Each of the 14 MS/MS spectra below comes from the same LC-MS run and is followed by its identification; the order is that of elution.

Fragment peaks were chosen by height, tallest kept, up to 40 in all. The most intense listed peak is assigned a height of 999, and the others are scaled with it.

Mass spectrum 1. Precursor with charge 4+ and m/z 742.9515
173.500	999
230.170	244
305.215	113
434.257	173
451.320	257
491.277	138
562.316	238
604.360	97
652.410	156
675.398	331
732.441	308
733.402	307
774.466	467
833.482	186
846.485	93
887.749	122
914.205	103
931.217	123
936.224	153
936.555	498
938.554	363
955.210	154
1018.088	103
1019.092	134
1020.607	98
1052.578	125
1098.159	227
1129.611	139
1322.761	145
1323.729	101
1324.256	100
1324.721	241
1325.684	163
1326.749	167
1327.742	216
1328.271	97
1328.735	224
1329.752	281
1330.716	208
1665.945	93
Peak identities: 305.22 (cleaved tag) | 434.26 (b1) | 451.32 (y1) | 562.32 (b2) | 652.41 (b6^2+) | 675.40 (b3) | 732.44 (y11^3+) | 774.47 (b4) | 833.48 (y9^2+) | 1098.16 (y11^2+) | 1665.95 (y9)
Leading candidate: [TMTpro]-EQIVPK[TMTpro]PEEEVAQK[TMTpro]K[TMTpro] - probable
Mods: a TMTpro tag on the N-terminus, a TMTpro tag on K6, a TMTpro tag on K14 and a TMTpro tag on K15
Stretches of unproven order: P5-K6, P7-K14

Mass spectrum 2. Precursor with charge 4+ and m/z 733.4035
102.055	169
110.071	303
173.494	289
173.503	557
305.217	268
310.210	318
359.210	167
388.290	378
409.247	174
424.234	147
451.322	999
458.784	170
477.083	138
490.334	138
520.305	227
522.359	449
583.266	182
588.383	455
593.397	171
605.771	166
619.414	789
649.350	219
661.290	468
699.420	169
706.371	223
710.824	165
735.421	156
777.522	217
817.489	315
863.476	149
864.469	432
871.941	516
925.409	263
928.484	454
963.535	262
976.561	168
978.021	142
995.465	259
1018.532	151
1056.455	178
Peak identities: 102.06 (immonium E) | 305.22 (cleaved tag) | 310.21 (y3^2+) | 451.32 (y1) | 490.33 (int(GK[TMTpro])) | 520.31 (b3) | 522.36 (y2) | 619.41 (y3) | 649.35 (b4) | 706.37 (b5) | 863.48 (y5) | 871.94 (b12^2+) | 928.48 (b13^2+) | 976.56 (y6) | 978.02 (b14^2+) | 995.47 (b8)
Leading candidate: [TMTpro]-GSAEGSSDEEGK[TMTpro]LVIDEPAK[TMTpro] - confident
Mods: a TMTpro tag on the N-terminus, a TMTpro tag on K12 and a TMTpro tag on K20
Protein match: Hepatoma-derived growth factor (Hdgf, P51859)
Stretches of unproven order: G1-A3, S6-D8, E9-K12, D16-E17
Probable second peptide in the scan: [TMTpro]-ESLTEVSETVTQHK[TMTpro] [z=3] - 588.38 (y2) | 735.42 (b4) | 817.49 (y4) | 864.47 (b5) | 963.54 (b6)

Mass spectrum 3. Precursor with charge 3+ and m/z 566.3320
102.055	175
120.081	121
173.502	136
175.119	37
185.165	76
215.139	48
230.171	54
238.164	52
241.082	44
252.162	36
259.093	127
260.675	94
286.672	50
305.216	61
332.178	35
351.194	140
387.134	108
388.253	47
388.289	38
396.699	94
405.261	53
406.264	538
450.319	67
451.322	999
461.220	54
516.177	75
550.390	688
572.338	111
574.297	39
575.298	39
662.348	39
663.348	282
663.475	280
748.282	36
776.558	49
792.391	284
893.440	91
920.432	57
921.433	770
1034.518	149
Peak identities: 102.06 (immonium E) | 241.08 (int(EE-H2O)) | 259.09 (int(EE)) | 305.22 (cleaved tag) | 387.13 (int(PC[Carbamidomethyl]E)) | 406.26 (b1) | 451.32 (y1) | 516.18 (int(PC[Carbamidomethyl]EE)) | 550.39 (y2) | 663.35 (b3) | 663.48 (y3) | 776.56 (y4) | 792.39 (b4) | 893.44 (a5) | 921.43 (b5) | 1034.52 (b6)
Leading candidate: [TMTpro]-TPC[Carbamidomethyl]EEILVK[TMTpro] - confident
Mods: a TMTpro tag on the N-terminus, carbamidomethylation on C3 and a TMTpro tag on K9
Protein match: Filamin-A (Flna, Q8BTM8)
Stretches of unproven order: P2-C3

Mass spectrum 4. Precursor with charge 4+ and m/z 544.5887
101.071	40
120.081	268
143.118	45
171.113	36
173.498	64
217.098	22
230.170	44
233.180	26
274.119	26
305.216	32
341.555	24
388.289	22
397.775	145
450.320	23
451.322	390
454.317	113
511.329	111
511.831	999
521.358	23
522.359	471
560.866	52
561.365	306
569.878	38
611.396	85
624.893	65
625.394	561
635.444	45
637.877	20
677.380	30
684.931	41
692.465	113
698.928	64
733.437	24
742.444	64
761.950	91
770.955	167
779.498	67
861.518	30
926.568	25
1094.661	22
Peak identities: 101.07 (immonium Q) | 120.08 (immonium F) | 143.12 (int(GL-CO)) | 171.11 (int(GL)) | 305.22 (cleaved tag) | 397.78 (b2^2+) | 451.32 (y1) | 454.32 (b3^2+) | 511.83 (b4^2+) | 522.36 (y2) | 561.37 (b5^2+) | 625.39 (b6^2+) | 635.44 (y3) | 692.47 (y4) | 698.93 (b7^2+) | 733.44 (b8-H2O^2+) | 742.44 (b8^2+) | 761.95 (b9-H2O^2+) | 770.96 (b9^2+) | 779.50 (y5) | 926.57 (y6)
Leading candidate: [TMTpro]-GK[TMTpro]LDVQFSGLAK[TMTpro] - confident
Mods: a TMTpro tag on the N-terminus, a TMTpro tag on K2 and a TMTpro tag on K12
Protein match: Filamin-A (Flna, Q8BTM8)
Stretches of unproven order: G1-K2

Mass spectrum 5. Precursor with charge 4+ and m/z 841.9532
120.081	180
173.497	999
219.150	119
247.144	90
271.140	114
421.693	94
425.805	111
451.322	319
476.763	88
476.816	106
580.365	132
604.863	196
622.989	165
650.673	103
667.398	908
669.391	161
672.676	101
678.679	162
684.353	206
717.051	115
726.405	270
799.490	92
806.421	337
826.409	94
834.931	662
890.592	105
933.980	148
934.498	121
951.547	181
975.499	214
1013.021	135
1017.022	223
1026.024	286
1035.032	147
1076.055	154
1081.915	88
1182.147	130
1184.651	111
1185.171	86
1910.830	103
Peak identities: 120.08 (immonium F) | 219.15 (int(VF-CO)) | 247.14 (int(VF)) | 271.14 (int(VGN)) | 425.81 (b2^2+) | 451.32 (y1) | 580.37 (y2) | 604.86 (b5^2+) | 667.40 (y3) | 669.39 (b6^2+) | 726.41 (b7^2+) | 806.42 (b8^2+) | 834.93 (b9^2+) | 933.98 (b11^2+) | 951.55 (y6) | 975.50 (b12-H2O^2+) | 1026.02 (b13-H2O^2+) | 1035.03 (b13^2+) | 1076.06 (b14-NH3^2+)
Leading candidate: [TMTpro]-LK[TMTpro]ENDENC[Carbamidomethyl]GPTTTVFVGNISEK[TMTpro] - confident
Mods: a TMTpro tag on the N-terminus, a TMTpro tag on K2, carbamidomethylation on C8 and a TMTpro tag on K22
Protein match: RNA-binding protein 25 (Rbm25, B2RY56)
Stretches of unproven order: L1-K2, E3-D5, P10-T11, V14-V16, G17-I19

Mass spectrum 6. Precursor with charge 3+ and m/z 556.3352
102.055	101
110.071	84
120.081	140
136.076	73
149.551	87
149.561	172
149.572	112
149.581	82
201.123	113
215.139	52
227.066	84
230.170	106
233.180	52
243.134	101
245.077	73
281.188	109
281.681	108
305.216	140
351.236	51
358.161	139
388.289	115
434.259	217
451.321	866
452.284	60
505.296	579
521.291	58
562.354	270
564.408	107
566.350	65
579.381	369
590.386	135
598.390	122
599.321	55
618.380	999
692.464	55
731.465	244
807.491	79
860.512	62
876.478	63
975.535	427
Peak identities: 102.06 (immonium E) | 215.14 (int(LE-CO)) | 227.07 (int(ED-H2O)) | 243.13 (int(LE)) | 245.08 (int(ED)) | 281.68 (y2-NH3^2+) | 305.22 (cleaved tag) | 358.16 (int(LED)) | 434.26 (b1) | 451.32 (y1) | 505.30 (b2) | 562.35 (y2-NH3) | 579.38 (y2) | 590.39 (a3) | 618.38 (b3) | 692.46 (y3) | 731.47 (b4) | 807.49 (y4) | 860.51 (b5) | 975.54 (b6)
Leading candidate: [TMTpro]-EAILEDLQK[TMTpro] - confident
Mods: a TMTpro tag on the N-terminus and a TMTpro tag on K9
Protein match: Long-chain-fatty-acid--CoA ligase 5 (Acsl5, Q8JZR0)
Stretches of unproven order: none

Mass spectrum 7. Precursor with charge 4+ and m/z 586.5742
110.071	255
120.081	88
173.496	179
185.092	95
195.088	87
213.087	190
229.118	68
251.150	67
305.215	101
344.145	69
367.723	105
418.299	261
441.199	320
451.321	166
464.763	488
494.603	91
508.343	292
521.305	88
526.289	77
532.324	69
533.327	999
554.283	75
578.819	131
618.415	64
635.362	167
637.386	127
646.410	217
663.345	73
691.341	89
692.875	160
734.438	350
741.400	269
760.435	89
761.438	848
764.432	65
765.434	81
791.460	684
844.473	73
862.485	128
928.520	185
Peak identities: 110.07 (immonium H) | 185.09 (int(PD-CO)) | 195.09 (int(HG)) | 213.09 (int(PD)) | 229.12 (int(DI)) | 251.15 (int(IH)) | 305.22 (cleaved tag) | 344.15 (int(DID)) | 367.72 (y4^2+) | 418.30 (b1) | 441.20 (int(PDID)) | 451.32 (y1) | 464.76 (y6^2+) | 494.60 (y11^3+) | 508.34 (y2) | 521.31 (y7^2+) | 533.33 (b2) | 554.28 (int(PDIDI)) | 578.82 (y8^2+) | 618.42 (a3) | 635.36 (y9^2+) | 637.39 (y3) | 646.41 (b3) | 691.34 (int(PDIDIH)) | 692.88 (y10^2+) | 734.44 (y4) | 741.40 (y11^2+) | 761.44 (b4) | 791.46 (y5) | 844.47 (b5-H2O) | 862.49 (b5) | 928.52 (y6)
Leading candidate: [TMTpro]-LDIDTPDIDIHGPEGK[TMTpro] - confident
Mods: a TMTpro tag on the N-terminus and a TMTpro tag on K16
Protein match: AHNAK nucleoprotein (Ahnak, E9Q616)
Stretches of unproven order: none

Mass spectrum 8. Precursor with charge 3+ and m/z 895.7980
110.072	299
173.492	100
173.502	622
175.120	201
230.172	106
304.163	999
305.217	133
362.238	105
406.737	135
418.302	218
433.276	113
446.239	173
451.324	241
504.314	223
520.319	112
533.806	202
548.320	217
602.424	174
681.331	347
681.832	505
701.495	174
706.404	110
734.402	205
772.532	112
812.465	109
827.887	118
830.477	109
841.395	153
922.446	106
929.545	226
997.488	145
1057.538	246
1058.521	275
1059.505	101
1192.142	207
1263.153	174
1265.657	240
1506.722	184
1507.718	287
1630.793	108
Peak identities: 110.07 (immonium H) | 175.12 (y1) | 304.16 (y2) | 305.22 (cleaved tag) | 433.28 (b1) | 446.24 (y4) | 504.31 (b2) | 533.81 (b7^2+) | 812.47 (b5-H2O) | 830.48 (b5) | 929.55 (b6) | 1506.72 (y14) | 1507.72 (y14 M+1)
Leading candidate: [TMTpro]-QAPQTVHLPSGETLDVFDAAER - probable
Mods: a TMTpro tag on the N-terminus
Protein match: Cytoplasmic aconitate hydratase (Aco1, P28271)
Stretches of unproven order: P3-T5, P9-D18

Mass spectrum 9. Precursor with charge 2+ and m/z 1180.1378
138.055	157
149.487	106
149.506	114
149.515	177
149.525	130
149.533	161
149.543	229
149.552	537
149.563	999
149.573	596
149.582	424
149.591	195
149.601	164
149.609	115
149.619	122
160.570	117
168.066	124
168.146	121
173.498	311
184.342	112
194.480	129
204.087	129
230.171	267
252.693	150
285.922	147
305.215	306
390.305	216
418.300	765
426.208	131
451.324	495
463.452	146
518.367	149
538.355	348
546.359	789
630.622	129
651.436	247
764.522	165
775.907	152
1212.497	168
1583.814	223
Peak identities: 305.22 (cleaved tag) | 390.31 (a1) | 418.30 (b1) | 451.32 (y1) | 518.37 (a2) | 538.36 (y2) | 546.36 (b2) | 651.44 (y3) | 764.52 (y4)
Leading candidate: [TMTpro]-LQPSSTSESMDQLLSK[TMTpro] - probable
Mods: a TMTpro tag on the N-terminus and a TMTpro tag on K16
Protein match: Ataxin-2 (Atxn2, O70305)
Stretches of unproven order: P3-Q12

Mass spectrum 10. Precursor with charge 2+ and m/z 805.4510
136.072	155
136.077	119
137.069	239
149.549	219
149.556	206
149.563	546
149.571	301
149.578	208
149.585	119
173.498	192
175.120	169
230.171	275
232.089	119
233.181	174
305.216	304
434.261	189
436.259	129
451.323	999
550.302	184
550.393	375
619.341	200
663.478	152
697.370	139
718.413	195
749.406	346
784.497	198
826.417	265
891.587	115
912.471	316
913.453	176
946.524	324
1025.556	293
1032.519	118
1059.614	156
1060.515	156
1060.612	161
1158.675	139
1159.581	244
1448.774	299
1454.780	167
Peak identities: 305.22 (cleaved tag) | 436.26 (b1) | 451.32 (y1) | 550.30 (b2) | 550.39 (y2) | 697.37 (b3) | 784.50 (y4) | 826.42 (b4) | 913.45 (b5) | 1032.52 (a6) | 1060.52 (b6) | 1060.61 (y6) | 1159.58 (b7)
Leading candidate: [TMTpro]-MNFESFVK[TMTpro] - confident
Mods: a TMTpro tag on the N-terminus and a TMTpro tag on K8
Protein match: DNA mismatch repair protein Msh2 (Msh2, P43247)
Stretches of unproven order: none

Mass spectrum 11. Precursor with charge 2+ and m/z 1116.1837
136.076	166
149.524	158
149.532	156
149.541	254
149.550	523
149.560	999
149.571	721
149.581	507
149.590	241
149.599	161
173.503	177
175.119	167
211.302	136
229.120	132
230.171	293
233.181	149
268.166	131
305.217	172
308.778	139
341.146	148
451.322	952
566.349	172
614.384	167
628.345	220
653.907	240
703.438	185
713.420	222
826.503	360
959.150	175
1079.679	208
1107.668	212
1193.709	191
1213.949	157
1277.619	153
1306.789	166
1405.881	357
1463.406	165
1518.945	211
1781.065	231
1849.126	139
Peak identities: 305.22 (cleaved tag) | 451.32 (y1) | 566.35 (y2) | 653.91 (b6^2+) | 703.44 (b7^2+) | 713.42 (y3) | 826.50 (y4) | 1079.68 (b4) | 1107.67 (p-NH3^2+) | 1193.71 (b5) | 1306.79 (b6) | 1405.88 (b7) | 1518.95 (b8) | 1781.07 (b10)
Leading candidate: [TMTpro]-DK[TMTpro]LNNLVLFDK[TMTpro] - confident
Mods: a TMTpro tag on the N-terminus, a TMTpro tag on K2 and a TMTpro tag on K11
Protein match: Small ribosomal subunit protein eS25 (Rps25, P62852)
Stretches of unproven order: D1-N4

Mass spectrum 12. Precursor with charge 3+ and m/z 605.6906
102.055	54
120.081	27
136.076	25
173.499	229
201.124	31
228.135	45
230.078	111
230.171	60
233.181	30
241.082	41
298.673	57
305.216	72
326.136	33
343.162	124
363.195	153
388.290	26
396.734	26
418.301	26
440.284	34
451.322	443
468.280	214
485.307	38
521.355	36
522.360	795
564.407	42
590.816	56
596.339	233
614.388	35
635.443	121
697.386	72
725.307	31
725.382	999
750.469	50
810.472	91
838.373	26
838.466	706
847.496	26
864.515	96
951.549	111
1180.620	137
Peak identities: 102.06 (immonium E) | 136.08 (immonium Y) | 228.14 (int(IN)) | 230.08 (int(ND)) | 305.22 (cleaved tag) | 343.16 (int(IND)) | 440.28 (a1) | 451.32 (y1) | 468.28 (b1) | 522.36 (y2) | 596.34 (b2) | 635.44 (y3) | 697.39 (a3) | 725.38 (b3) | 750.47 (y4) | 810.47 (a4) | 838.47 (b4) | 847.50 (y5-NH3) | 864.52 (y5) | 951.55 (b5) | 1180.62 (b7)
Leading candidate: [TMTpro]-YQELINDIAK[TMTpro] - confident
Mods: a TMTpro tag on the N-terminus and a TMTpro tag on K10
Protein match: Ras GTPase-activating-like protein IQGAP1 (Iqgap1, Q9JKF1)
Stretches of unproven order: none

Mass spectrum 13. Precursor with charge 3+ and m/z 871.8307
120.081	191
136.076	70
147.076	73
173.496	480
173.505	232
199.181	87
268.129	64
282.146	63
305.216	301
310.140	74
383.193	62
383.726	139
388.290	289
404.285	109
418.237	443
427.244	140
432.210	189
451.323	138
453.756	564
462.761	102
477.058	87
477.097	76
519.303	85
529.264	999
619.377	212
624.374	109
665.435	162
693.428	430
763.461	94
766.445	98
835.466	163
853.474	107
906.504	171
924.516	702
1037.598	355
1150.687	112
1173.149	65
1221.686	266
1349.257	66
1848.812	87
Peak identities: 120.08 (immonium F) | 136.08 (immonium Y) | 147.08 (y1) | 282.15 (int(PPS)) | 305.22 (cleaved tag) | 383.19 (int(PPST)) | 404.29 (b1) | 432.21 (y4) | 529.26 (y5) | 619.38 (b3) | 693.43 (int(PYK[TMTpro])) | 766.45 (b4) | 835.47 (b5-H2O) | 853.47 (b5) | 906.50 (b6-H2O) | 924.52 (b6) | 1037.60 (b7) | 1150.69 (b8) | 1221.69 (y8)
Leading candidate: [TMTpro]-VNTFSALLLEPYK[TMTpro]PPSTQ - confident
Mods: a TMTpro tag on the N-terminus and a TMTpro tag on K13
Protein match: ATPase GET3 (Get3, O54984)
Stretches of unproven order: N2-T3, L9-E10, P11-K13, P15-T17

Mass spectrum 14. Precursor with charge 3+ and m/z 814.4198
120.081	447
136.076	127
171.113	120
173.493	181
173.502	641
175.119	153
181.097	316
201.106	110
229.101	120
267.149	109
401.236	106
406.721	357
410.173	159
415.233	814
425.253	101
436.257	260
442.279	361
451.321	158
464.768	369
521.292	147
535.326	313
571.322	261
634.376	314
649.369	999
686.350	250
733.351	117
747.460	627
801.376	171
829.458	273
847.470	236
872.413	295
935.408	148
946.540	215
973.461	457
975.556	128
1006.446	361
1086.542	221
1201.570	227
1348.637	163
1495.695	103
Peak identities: 120.08 (immonium F) | 171.11 (int(LG)) | 175.12 (y1) | 410.17 (int(FFD)) | 425.25 (y4-NH3) | 436.26 (b1) | 442.28 (y4) | 535.33 (b2) | 571.32 (y5) | 649.37 (b3) | 686.35 (y6) | 801.38 (y7) | 829.46 (b5-H2O) | 847.47 (b5) | 872.41 (y8) | 946.54 (b6) | 973.46 (y9) | 1086.54 (y10) | 1201.57 (y11) | 1348.64 (y12)
Leading candidate: [TMTpro]-MVNPTVFFDITADDEPLGR - confident
Mods: a TMTpro tag on the N-terminus
Protein match: Peptidyl-prolyl cis-trans isomerase A (Ppia, P17742)
Stretches of unproven order: P4-T5, P16-G18

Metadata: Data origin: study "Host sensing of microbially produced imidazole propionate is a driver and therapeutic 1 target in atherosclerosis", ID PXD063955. In terms of species, the sample is from Mus musculus. Protease for the digest: trypsin. Acquisition: HCD on Orbitrap Fusion.